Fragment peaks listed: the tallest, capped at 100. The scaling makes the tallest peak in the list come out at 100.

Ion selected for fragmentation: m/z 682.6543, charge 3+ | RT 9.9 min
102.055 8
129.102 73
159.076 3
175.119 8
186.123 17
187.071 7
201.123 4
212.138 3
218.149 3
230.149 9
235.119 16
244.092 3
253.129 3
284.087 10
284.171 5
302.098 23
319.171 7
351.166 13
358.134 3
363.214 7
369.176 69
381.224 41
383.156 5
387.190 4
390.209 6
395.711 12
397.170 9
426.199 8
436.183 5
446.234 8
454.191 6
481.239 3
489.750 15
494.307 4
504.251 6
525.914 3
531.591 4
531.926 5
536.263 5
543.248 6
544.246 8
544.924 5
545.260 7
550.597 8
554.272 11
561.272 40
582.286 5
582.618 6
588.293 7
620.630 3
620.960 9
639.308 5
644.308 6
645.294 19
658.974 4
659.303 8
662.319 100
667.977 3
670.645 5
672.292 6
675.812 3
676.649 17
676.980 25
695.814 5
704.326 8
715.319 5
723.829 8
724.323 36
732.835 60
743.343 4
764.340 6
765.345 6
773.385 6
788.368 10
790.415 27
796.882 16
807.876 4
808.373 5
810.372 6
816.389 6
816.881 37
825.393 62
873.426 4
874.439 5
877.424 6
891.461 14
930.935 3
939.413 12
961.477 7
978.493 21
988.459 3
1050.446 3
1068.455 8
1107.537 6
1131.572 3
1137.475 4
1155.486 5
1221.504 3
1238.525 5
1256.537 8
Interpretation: ADD(-h2o)LGKGGNEESTKTGNAGSR, probability 0.60 or AD(-h2o)DLGKGGNEESTKTGNAGSR, probability 0.05
Localization is not certain.
Peak labels for the first candidate: immonium E 102.055; a2 159.076; y1 175.119; int. GK 186.123; b2 187.071; int. TK-H2O 212.138; int. TK 230.149; int. NE 244.092; b3 284.087; y3 319.171; int. GGNE 358.134; a4 369.176; int. DD(-h2o)LG 383.156; y4 390.209; y8(2+) 395.711; b4 397.170; a5 426.199; b5-H2O 436.183; y9(2+) 446.234; b5 454.191; y10-NH3(2+) 481.239; y10(2+) 489.750; y5 504.251; y6-NH3 544.246; y11(2+) 554.272; y6 561.272; b6 582.286; y18(3+) 588.293; y19(3+) 620.630; b7 639.308; y7-H2O 644.308; y7-NH3 645.294; y20(3+) 658.974; y20(3+) isotope 659.303; y7 662.319; y13(2+) 675.812; precursor-H2O(3+) 676.649; precursor-NH3(3+) 676.980; y14-NH3(2+) 695.814; y14(2+) 704.326; y15-H2O(2+) 723.829; y15-NH3(2+) 724.323; y15(2+) 732.835; b15(2+) 743.343; y8-NH3 773.385; y16-NH3(2+) 788.368; y8 790.415; y16(2+) 796.882; b9 810.372; y17-H2O(2+) 816.389; y17-NH3(2+) 816.881; y17(2+) 825.393; y18-NH3(2+) 873.426; y9-NH3 874.439; y9 891.461; b10 939.413; y10 978.493; b11-H2O 1050.446; b11 1068.455; y11 1107.537; b12-H2O 1137.475; b12 1155.486; b13-H2O 1238.525; b13 1256.537

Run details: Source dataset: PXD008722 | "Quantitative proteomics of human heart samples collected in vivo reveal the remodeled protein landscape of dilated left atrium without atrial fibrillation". Species of origin: Homo sapiens. Sample conditions: material: right atrium biopsy; clinical group: mitral valve regurgitation; fraction: 2. Digest: trypsin. Acquisition details: instrument Q Exactive, fragmentation HCD.